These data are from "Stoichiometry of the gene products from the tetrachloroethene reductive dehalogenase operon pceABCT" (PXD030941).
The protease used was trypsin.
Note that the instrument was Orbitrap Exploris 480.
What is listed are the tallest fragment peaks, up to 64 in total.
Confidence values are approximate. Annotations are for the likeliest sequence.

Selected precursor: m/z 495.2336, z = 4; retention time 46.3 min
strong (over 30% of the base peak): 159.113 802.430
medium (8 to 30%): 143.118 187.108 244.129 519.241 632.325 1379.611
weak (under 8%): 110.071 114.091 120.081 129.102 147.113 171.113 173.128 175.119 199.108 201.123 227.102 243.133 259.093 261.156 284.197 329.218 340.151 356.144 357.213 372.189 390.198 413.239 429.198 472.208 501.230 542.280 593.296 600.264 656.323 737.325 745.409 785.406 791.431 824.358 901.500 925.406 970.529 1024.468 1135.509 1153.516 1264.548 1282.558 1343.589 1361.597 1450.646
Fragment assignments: 175.12 = y1 +R; 472.21 = y3 +HC(+57.02); 600.26 = y4 +Q; 737.33 = y5 +H; 824.36 = y6 +S; 925.41 = y7 +T; 1024.47 = y8 +V; 1153.52 = y9 +E; 1282.56 = y10 +E; 1379.61 = y11 +P; 1450.65 = y12 +A; 171.11 = b2 +GL; 429.20 = b4 +EE; 1135.51 = y9-H2O; 1264.55 = y10-H2O; 1361.60 = y11-H2O; 143.12 = a2; 110.07 = imm. H
Candidate: GLEEVAPEEVTSHQHC(+57.02)R [secure]
Calculated mass: 1976.9010 Da | Mass error: +2.1 ppm | Share of listed intensity explained: 19% | Residues the ladder does not order: G1-L2, H15-C16
Probably mixed in: SVGLIEENK (2+), giving 147.11 = y1; 187.11 = b2; 244.13 = b3; 261.16 = y2; 357.21 = b4; 390.20 = y3; 519.24 = y4; 632.33 = y5; 745.41 = y6; 802.43 = y7; 901.50 = y8